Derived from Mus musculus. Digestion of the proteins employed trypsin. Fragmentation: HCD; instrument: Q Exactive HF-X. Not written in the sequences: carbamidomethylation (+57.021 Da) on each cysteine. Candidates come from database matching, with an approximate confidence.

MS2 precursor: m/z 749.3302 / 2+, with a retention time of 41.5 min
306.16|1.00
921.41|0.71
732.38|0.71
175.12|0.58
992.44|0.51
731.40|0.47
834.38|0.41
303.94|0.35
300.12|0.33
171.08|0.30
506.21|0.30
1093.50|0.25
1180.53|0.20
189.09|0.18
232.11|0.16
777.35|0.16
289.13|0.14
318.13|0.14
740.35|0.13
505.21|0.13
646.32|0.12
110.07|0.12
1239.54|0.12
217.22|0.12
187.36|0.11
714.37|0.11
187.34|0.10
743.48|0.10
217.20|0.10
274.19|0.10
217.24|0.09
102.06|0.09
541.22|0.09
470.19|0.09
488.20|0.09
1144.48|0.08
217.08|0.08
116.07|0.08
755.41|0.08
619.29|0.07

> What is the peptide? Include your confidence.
{"STESTASGMQDEVR": "99%"}

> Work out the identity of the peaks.
y1+ at 175.12, y2+ at 274.19, y5+ at 646.32, y6+ at 777.35, y7+ at 834.38, y8+ at 921.41, y9+ at 992.44, y10+ at 1093.50, y11+ at 1180.53, b2+ at 189.09, b3+ at 318.13, b5+ at 506.21, b2-H2O+ at 171.08, b3-H2O+ at 300.12, b5-H2O+ at 488.20, ES internal at 217.08, E immonium at 102.06

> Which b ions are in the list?
b2, b3 and b5.